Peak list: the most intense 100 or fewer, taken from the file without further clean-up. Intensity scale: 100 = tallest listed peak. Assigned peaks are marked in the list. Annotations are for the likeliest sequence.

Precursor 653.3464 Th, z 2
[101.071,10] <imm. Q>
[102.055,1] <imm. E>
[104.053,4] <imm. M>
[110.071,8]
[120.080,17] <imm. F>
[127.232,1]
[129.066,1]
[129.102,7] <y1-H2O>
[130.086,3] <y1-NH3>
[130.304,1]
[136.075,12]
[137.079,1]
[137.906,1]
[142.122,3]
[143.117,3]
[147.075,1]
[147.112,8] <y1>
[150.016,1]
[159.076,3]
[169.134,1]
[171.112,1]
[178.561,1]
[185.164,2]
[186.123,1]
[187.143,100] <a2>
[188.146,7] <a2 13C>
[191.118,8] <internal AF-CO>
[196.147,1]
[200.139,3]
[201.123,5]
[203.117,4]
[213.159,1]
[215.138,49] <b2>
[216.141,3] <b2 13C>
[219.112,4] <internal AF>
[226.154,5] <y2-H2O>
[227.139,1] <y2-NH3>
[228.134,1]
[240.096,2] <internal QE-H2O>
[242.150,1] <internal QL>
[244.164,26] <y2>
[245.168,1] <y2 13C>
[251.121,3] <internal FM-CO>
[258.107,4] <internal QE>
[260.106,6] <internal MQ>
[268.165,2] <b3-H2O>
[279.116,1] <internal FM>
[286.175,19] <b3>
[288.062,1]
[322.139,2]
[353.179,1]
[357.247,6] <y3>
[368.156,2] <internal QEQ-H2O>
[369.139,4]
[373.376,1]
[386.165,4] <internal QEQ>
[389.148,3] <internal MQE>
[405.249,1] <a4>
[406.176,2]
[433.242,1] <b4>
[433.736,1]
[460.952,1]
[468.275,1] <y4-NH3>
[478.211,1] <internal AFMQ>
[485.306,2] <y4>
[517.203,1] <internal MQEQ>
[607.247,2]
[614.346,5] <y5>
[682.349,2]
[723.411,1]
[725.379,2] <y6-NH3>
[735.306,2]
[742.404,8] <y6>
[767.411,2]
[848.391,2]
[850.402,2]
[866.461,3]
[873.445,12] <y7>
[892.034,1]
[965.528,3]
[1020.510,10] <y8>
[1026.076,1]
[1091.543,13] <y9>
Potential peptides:
1. TLAFMQEQLPK	99%
Chemical formula: C59H96N14O17S; Share of listed intensity explained: 80%; Residues the ladder does not order: T1-L2

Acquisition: The protein sample was treated with trypsin for digestion. The instrument was Q Exactive. Multiply charged fragments may be listed at their singly charged m/z, since the data were charge-deconvoluted.